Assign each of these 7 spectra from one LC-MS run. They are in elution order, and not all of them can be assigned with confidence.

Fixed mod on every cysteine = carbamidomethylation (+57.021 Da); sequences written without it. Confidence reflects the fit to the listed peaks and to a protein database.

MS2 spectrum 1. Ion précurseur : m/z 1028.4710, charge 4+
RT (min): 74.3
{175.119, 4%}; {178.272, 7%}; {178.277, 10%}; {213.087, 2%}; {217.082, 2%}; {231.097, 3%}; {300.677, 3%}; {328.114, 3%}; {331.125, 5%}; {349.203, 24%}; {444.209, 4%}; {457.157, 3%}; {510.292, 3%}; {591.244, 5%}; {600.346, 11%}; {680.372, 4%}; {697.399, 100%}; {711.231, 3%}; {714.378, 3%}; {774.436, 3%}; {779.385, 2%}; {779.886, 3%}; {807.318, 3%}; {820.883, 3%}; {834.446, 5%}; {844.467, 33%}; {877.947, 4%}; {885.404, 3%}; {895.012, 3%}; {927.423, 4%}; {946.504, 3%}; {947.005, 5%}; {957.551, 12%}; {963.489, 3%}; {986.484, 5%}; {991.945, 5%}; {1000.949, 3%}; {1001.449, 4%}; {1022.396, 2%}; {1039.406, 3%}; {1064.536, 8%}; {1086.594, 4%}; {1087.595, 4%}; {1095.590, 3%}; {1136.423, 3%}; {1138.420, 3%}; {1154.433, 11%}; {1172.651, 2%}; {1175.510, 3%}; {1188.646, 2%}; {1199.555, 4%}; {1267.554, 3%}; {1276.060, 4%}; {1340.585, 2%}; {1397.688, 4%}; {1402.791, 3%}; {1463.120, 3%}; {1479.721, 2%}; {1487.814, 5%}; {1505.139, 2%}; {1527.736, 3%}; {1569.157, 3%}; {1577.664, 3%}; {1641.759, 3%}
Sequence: SENLM[Oxidation]DTTMDPPSSMNDALREVVEDETELFPPNLTR isolated at M+1
Reliability: 50%
Runners-up: SENLM[Oxidation]DTTMDPPSSMNDALR[Deamidated]EVVEDETELFPPNLTR (20%); SENLM[Oxidation]DTTMDPPSSMN[Deamidated]DALREVVEDETELFPPNLTR (15%)
Measured neutral mass: 4109.855 Da (M+1 peak)
Fragment matches for the first candidate:
- y6, 697.399
- y7, 844.467
- y6 2+, 349.203
- y8, 957.551
- y5, 600.346
- b10, 1154.433
- b3, 331.125
- b5, 591.244
- y1, 175.119
- y9 13C, 1087.595
- y9, 1086.594
- y6-NH3, 680.372
- b4, 444.209
- b7, 807.318
- int ET, 231.097
- b10-H2O, 1136.423
- b9, 1039.406
- y5 2+, 300.677
- int DP, 213.087
- b2, 217.082

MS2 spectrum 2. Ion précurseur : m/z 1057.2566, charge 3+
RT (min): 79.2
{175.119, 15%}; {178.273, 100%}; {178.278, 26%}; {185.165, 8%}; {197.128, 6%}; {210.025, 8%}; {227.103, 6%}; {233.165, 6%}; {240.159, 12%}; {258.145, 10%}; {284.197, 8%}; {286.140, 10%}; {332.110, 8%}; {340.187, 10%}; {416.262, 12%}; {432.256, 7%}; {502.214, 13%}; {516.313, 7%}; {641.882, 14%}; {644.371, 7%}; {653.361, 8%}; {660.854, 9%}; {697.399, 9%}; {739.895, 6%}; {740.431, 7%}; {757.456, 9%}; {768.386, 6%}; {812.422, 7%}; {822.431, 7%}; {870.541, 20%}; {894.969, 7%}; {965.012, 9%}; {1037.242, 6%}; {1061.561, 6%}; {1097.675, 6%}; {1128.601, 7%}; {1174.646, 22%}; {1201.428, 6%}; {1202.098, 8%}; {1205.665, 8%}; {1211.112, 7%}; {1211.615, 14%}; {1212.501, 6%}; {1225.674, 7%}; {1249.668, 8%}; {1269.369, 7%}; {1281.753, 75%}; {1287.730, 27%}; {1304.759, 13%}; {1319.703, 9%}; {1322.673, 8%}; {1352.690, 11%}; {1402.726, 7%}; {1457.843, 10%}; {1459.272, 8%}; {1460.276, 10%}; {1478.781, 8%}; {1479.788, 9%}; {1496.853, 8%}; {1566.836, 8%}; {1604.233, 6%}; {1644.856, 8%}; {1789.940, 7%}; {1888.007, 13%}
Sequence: GLDLSLDHPLIIK[Acetyl]SEDVPSNILQLLQQK isolated at M+1
Reliability: 90%
Backbone bonds with an ion: 11 of 27
Measured neutral mass: 3168.748 Da (M+1 peak)
Order not shown by the fragments: G1-D3, L4-L10, S14-D16, P18-S19, N20-I21, Q23-L24, L25-K28
Fragment matches:
- y11, 1281.753
- b12, 1287.730
- b11, 1174.646
- y7, 870.541
- int K[Acetyl]SED, 502.214
- b17, 1888.007
- a3, 258.145
- b3, 286.140
- b13, 1457.843
- y6, 757.456
- int PSNILQ, 653.361
- int SED, 332.110
- b12 2+, 644.371
- y6-NH3, 740.431
- y4, 516.313
- b16 2+, 894.969
- y9, 1097.675
- b10, 1061.561

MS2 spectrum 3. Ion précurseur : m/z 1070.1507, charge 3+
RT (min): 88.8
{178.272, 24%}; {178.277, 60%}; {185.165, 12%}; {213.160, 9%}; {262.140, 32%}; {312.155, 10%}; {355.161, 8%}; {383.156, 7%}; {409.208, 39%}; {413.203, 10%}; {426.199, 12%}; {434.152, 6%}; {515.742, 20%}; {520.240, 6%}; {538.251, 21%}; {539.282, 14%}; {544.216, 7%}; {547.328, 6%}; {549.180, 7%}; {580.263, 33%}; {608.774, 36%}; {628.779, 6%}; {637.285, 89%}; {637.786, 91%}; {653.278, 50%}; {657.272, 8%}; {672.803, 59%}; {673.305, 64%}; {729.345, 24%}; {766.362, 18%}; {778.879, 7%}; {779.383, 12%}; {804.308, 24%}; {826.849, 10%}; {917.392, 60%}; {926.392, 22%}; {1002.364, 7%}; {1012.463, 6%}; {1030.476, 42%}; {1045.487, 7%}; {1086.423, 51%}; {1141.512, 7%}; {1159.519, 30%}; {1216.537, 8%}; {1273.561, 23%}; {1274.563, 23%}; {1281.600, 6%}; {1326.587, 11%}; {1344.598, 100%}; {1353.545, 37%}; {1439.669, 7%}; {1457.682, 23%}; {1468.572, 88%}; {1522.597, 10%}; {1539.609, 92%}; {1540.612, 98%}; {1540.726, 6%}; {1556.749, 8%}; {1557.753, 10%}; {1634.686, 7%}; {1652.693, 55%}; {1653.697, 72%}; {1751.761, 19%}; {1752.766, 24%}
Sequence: DPVTDEM[Oxidation]ILEGGALVLADN[Ammonia-loss]GICCIDEFDK
Reliability: 60%
Runners-up: PDVTDEM[Oxidation]ILEGGALVLADN[Ammonia-loss]GICCIDEFDK (15%)
Two adjacent residues could be the other way round.
Measured neutral mass: 3207.430 Da
Fragment matches for the first candidate:
- b13, 1344.598
- y13 13C, 1540.612
- y13, 1539.609
- y12, 1468.572
- y14 13C, 1653.697
- b8, 917.392
- y14, 1652.693
- y8, 1086.423
- y5, 653.278
- b9, 1030.476
- y3, 409.208
- y11, 1353.545
- y2, 262.140
- b10, 1159.519
- b7, 804.308
- y15 13C, 1752.766
- b12 13C, 1274.563
- b12, 1273.561
- b14, 1457.682
- y7, 926.392
- y4, 538.251
- y15, 1751.761
- y6, 766.362
- int LV-CO, 185.165
- b13-H2O, 1326.587
- b4, 413.203
- b3, 312.155
- y14 2+, 826.849
- b15 13C, 1557.753
- int LV, 213.160
- b6, 657.272
- b11, 1216.537
- b15, 1556.749
- b14-H2O, 1439.669
- y14-H2O, 1634.686
- b10-H2O, 1141.512
- int DN[Ammonia-loss]GI, 383.156
- int CCID, 549.180
- b9-H2O, 1012.463
- y4-H2O, 520.240
- int ICC, 434.152

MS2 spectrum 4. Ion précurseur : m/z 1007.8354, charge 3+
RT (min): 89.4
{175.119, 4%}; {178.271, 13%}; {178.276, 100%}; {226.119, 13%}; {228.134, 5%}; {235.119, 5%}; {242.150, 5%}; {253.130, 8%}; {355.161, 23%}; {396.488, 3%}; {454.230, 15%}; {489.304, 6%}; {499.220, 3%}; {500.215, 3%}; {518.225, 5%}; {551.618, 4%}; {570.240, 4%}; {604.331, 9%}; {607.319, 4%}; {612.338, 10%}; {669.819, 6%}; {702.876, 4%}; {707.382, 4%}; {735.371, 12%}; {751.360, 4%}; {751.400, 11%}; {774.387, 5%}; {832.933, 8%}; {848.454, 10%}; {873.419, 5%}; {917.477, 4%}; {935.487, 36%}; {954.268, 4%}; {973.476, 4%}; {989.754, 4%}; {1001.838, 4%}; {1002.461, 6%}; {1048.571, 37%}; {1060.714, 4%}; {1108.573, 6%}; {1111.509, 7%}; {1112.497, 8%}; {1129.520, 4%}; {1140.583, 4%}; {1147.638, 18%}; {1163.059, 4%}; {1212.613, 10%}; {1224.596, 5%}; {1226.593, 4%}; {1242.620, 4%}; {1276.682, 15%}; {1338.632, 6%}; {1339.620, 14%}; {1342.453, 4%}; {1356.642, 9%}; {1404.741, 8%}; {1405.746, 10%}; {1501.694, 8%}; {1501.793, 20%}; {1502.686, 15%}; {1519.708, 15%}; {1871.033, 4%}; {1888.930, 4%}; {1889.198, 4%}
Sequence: Q[Deamidated]TEDLYHQLLNYPQEVISIMDQTIK isolated at M+1
Reliability: 85%
Runners-up: QTEDLYHQLLN[Deamidated]YPQEVISIMDQTIK isolated at M+1 (5%)
Backbone bonds with an ion: 12 of 24
Measured neutral mass: 3020.484 Da (M+1 peak)
Order not shown by the fragments: Q1-L9, L10-N11, Q22-K25
Fragment matches for the first candidate:
- y9, 1048.571
- y8, 935.487
- int PQE, 355.161
- y13, 1501.793
- y10, 1147.638
- y11, 1276.682
- b12, 1519.708
- b12-NH3, 1502.686
- int PQEV, 454.230
- b11-NH3, 1339.620
- int PQ, 226.119
- y6, 735.371
- y13 2+, 751.400
- y12 13C, 1405.746
- y7, 848.454
- y5, 604.331
- b11, 1356.642
- b12-H2O, 1501.694
- y14 2+, 832.933
- y12, 1404.741
- b9-NH3, 1112.497
- b9-H2O, 1111.509
- b11-H2O 2+, 669.819
- y4, 489.304
- b11-H2O, 1338.632
- int QL, 242.150
- int LN, 228.134
- b10-H2O, 1224.596
- int YPQE, 518.225
- y8-H2O, 917.477
- b9, 1129.520
- y12 2+, 702.876
- b5-H2O, 570.240

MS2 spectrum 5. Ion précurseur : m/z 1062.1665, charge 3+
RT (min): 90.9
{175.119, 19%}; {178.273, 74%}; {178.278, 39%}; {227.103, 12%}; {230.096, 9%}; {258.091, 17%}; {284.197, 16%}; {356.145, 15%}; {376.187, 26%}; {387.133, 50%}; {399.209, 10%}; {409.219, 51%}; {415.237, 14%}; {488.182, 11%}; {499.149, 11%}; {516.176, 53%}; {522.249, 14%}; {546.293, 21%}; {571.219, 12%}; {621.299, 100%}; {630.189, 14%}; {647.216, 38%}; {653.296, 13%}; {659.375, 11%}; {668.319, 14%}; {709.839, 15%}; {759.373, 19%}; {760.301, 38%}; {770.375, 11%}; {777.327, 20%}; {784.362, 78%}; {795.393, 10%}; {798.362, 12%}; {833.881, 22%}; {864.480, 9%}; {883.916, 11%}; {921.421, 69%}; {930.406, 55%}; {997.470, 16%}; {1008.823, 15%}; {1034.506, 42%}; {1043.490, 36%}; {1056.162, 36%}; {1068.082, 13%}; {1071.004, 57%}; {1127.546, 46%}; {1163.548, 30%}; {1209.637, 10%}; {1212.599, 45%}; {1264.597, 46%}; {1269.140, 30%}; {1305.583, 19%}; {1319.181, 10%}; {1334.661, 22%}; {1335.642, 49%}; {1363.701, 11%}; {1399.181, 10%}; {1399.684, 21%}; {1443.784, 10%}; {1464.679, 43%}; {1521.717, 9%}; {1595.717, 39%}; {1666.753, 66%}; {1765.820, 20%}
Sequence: CPEEMLK[Acetyl]IFDLVAMEATELHYPDYAR isolated at M+1
Reliability: 95%
Backbone bonds with an ion: 22 of 25
Measured neutral mass: 3183.478 Da (M+1 peak)
Order not shown by the fragments: C1-P2, P22-D23, Y24-A25
Fragment matches:
- y5, 621.299
- y6, 784.362
- y7, 921.421
- y14, 1666.753
- y18 2+, 1071.004
- b7, 930.406
- b4, 516.176
- y3, 409.219
- b3, 387.133
- y11, 1335.642
- y19 2+, 1127.546
- y10, 1264.597
- y20 2+, 1212.599
- y12, 1464.679
- y8, 1034.506
- y13, 1595.717
- b6, 760.301
- b5, 647.216
- b8, 1043.490
- precursor-NH3 3+, 1056.162
- y21 2+, 1269.140
- y9, 1163.548
- int IFD, 376.187
- y14 2+, 833.881
- y22 2+, 1334.661
- int K[Acetyl]IFD, 546.293
- y23 2+ 13C, 1399.684
- y15, 1765.820
- b12 2+, 759.373
- y1, 175.119
- b10, 1305.583
- b2, 258.091
- y17 2+, 997.470
- int LK[Acetyl], 284.197
- int PEE, 356.145
- b11 2+, 709.839
- y11 2+, 668.319
- int MLK[Acetyl], 415.237
- b8 2+, 522.249
- b10 2+, 653.296
- int PE, 227.103
- y13 2+, 798.362
- int PEEMLK[Acetyl], 770.375
- a4, 488.182
- y23 2+, 1399.181
- a2, 230.096

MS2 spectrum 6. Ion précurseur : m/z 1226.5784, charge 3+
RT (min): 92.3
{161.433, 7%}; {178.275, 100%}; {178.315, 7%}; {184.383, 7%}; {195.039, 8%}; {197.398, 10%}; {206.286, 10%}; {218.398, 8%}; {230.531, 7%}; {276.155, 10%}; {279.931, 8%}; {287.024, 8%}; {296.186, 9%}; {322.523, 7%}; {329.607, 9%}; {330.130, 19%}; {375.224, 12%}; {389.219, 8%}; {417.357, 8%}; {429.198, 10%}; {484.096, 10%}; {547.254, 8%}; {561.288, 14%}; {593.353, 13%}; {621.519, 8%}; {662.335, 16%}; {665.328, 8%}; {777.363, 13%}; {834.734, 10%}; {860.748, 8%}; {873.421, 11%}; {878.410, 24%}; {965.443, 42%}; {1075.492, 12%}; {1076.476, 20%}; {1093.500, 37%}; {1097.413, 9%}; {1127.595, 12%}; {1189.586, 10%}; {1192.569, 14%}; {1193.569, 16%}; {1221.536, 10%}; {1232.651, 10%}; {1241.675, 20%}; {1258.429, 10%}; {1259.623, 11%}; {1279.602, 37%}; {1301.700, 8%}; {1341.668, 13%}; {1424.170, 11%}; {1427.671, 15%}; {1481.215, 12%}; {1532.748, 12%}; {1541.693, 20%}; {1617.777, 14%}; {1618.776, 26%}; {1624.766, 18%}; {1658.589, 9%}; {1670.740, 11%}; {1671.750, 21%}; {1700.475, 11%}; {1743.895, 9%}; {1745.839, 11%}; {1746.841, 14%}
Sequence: VDDVTGEK[Acetyl]VREAFEQFLEDFSVQSTDTGEVEK isolated at M+2
Reliability: 95%
Backbone bonds with an ion: 17 of 31
Measured neutral mass: 3676.713 Da (M+2 peak)
Order not shown by the fragments: V1-D3, T5-A12, F13-E14, F16-L17, D19-F20, G28-E29, E31-K32
Fragment matches:
- y9, 965.443
- y10, 1093.500
- y12, 1279.602
- b14 13C, 1618.776
- y8, 878.410
- y15 13C, 1671.750
- y10-NH3, 1076.476
- y14, 1541.693
- b3, 330.130
- y11 13C, 1193.569
- y6, 662.335
- y11, 1192.569
- y5, 561.288
- b15 13C, 1746.841
- b14, 1617.777
- y7, 777.363
- b12, 1341.668
- y3, 375.224
- y10-H2O, 1075.492
- y15, 1670.740
- b15, 1745.839
- b15 2+, 873.421
- b4, 429.198
- y2, 276.155
- y10 2+, 547.254
- int QFL, 389.219

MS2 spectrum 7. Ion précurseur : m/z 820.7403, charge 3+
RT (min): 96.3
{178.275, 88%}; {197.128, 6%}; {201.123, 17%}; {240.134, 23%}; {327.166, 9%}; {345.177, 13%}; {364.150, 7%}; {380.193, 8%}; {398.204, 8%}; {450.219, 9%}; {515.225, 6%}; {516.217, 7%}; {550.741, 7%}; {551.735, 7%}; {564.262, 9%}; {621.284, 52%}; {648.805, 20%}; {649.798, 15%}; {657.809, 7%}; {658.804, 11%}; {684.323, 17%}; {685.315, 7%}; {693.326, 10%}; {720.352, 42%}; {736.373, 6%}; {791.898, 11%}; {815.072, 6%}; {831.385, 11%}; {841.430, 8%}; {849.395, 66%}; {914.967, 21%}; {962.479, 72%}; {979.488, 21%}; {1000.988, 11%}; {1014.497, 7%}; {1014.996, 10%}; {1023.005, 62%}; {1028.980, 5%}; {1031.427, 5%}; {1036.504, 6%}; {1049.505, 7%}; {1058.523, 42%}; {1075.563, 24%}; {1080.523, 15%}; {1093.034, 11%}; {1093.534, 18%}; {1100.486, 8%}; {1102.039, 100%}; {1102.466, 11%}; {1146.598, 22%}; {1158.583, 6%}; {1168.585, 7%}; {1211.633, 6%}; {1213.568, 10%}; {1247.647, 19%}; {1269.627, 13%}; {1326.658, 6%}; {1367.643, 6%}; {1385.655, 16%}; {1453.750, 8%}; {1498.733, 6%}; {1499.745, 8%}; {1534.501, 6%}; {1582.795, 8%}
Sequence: GSISASEFVEALTALLEVGNSTDK + a sodium ion in place of a proton (+21.982 Da) (site open)
Reliability: 90%
Measured neutral mass: 2459.199 Da
Fragment matches:
- y21 2+, 1102.039
- y9, 962.479
- y8, 849.395
- y19 2+, 1023.005
- y6, 621.284
- y7, 720.352
- y20 2+, 1058.523
- y10, 1075.563
- b3-H2O, 240.134
- y11, 1146.598
- y17 2+, 914.967
- y18 2+, 979.488
- y12, 1247.647
- y21-NH3 2+, 1093.534
- int SI, 201.123
- b14, 1385.655
- b4, 345.177
- y21-H2O 2+, 1093.034
- y15 2+, 791.898
- y8-H2O, 831.385
- b12, 1213.568
- y19-NH3 2+ 13C, 1014.996
- b4-H2O, 327.166
- y5, 564.262
- y4, 450.219
- y15, 1582.795
- b15 13C, 1499.745
- y16 2+, 841.430
- b11, 1100.486
- b5-H2O, 398.204
- int SEF, 364.150
- y19-NH3 2+, 1014.497
- b15, 1498.733
- precursor-NH3 3+, 815.072
- y22 2+, 1158.583
- b14-H2O, 1367.643

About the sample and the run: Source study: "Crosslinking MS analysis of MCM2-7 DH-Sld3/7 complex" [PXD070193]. Origin (species): Saccharomyces cerevisiae. Conditions of this sample: run type: fraction series; material: purified MCM2-7 double hexamer-Sld3/Sld7 protein complex; treatment: BS3 crosslinking; dose: 5 mM BS3; extract: tryptic peptides, size exclusion enriched crosslinked peptides; fraction: SEC fraction 6. Proteolysis: trypsin. MS instrument: Orbitrap Fusion Lumos.